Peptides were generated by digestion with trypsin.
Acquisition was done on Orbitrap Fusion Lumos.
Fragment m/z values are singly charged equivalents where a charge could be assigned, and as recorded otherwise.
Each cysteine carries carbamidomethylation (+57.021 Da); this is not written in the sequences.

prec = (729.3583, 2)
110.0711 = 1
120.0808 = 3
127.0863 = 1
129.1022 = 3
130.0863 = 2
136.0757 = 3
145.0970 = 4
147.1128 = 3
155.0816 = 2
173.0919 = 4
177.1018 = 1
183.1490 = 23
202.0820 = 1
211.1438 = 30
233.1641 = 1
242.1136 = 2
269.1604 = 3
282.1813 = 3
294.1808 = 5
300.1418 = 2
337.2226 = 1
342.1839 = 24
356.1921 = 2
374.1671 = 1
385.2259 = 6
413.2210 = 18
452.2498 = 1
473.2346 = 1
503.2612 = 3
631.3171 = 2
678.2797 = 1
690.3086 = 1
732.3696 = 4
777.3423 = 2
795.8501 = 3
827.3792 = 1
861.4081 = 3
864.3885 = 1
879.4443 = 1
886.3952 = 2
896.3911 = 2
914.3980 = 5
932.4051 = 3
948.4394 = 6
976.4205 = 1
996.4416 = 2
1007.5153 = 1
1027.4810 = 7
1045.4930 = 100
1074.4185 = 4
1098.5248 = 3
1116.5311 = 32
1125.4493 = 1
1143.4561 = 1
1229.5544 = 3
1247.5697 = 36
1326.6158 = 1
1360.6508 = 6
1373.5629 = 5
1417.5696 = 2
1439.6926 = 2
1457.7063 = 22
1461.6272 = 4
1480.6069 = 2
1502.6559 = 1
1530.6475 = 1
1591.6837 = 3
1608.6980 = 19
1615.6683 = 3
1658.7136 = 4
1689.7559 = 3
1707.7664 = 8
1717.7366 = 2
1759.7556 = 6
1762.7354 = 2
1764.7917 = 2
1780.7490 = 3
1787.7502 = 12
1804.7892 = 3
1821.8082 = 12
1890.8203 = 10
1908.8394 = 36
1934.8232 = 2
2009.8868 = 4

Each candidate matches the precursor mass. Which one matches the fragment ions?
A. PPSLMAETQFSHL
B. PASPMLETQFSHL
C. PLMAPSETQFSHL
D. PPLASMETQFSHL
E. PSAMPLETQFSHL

Choice C (PLMAPSETQFSHL). b and y ions that find a matching peak: 8 for A, 8 for B, 15 for C, 8 for D and 8 for E.

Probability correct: 99%
Fragment assignments:
110.07	imm. H
120.08	imm. F
183.15	a2
211.14	b2
269.16	y2
342.18	b3
356.19	y3
385.23	a4
413.22	b4
503.26	y4
631.32	y5
690.31	internal PSETQF
732.37	y6
861.41	y7
948.44	y8
1027.48	y9-H2O
1045.49	y9
1098.52	y10-H2O
1116.53	y10
1229.55	y11-H2O
1247.57	y11
1326.62	b12
1360.65	y12
1457.71	p